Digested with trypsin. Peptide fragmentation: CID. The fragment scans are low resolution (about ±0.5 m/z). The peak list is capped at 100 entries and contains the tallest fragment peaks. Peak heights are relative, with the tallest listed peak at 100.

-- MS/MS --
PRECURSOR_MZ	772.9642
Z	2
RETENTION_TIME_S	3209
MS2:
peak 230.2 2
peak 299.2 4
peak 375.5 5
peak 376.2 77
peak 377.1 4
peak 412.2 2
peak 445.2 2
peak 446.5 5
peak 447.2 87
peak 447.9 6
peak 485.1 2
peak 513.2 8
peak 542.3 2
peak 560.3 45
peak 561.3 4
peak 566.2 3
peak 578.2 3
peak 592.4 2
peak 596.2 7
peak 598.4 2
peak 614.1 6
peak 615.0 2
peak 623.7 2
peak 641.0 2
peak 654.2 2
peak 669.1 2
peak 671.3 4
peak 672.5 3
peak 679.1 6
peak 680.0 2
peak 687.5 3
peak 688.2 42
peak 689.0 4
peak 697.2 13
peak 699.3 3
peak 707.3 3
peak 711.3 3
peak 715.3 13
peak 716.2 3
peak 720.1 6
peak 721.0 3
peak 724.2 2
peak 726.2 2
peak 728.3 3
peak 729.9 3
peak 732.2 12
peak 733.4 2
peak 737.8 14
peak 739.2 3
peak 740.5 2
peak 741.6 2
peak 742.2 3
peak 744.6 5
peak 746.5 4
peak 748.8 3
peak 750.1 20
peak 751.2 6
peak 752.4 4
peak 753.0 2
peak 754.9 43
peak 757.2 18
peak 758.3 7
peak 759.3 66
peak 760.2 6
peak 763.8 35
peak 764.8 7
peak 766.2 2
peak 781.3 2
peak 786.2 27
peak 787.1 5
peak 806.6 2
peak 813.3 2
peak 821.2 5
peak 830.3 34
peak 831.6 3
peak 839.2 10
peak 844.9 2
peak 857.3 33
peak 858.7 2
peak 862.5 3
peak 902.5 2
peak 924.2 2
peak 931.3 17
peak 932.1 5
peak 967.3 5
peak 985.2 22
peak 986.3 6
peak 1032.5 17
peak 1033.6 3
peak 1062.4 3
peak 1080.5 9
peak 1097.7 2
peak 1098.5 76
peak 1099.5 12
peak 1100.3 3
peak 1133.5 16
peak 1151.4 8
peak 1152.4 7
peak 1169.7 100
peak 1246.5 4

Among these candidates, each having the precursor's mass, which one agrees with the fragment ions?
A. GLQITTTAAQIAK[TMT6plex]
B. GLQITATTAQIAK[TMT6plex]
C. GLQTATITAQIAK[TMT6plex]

(A)

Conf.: secure
Labelled peaks:
299.2: b3
376.2: y1
377.1: y1 iso1
447.2: y2
485.1: a5
513.2: b5
560.3: y3
561.3: y3 iso1
596.2: b6-H2O
614.1: b6
615.0: b6 iso1
671.3: y4-NH3
688.2: y4 or y11(2+)
697.2: b7-H2O
715.3: b7
716.2: b7 iso1
742.2: y5-NH3
759.3: y5
760.2: y5 iso1
763.8: prec-H2O(2+)
786.2: b8
787.1: b8 iso1
830.3: y6
839.2: b9-H2O
857.3: b9
931.3: y7
967.3: b10-H2O
985.2: b10
986.3: b10 iso1
1032.5: y8
1033.6: y8 iso1
1080.5: b11-H2O
1098.5: b11
1099.5: b11 iso1
1133.5: y9
1151.4: b12-H2O
1169.7: b12
1246.5: y10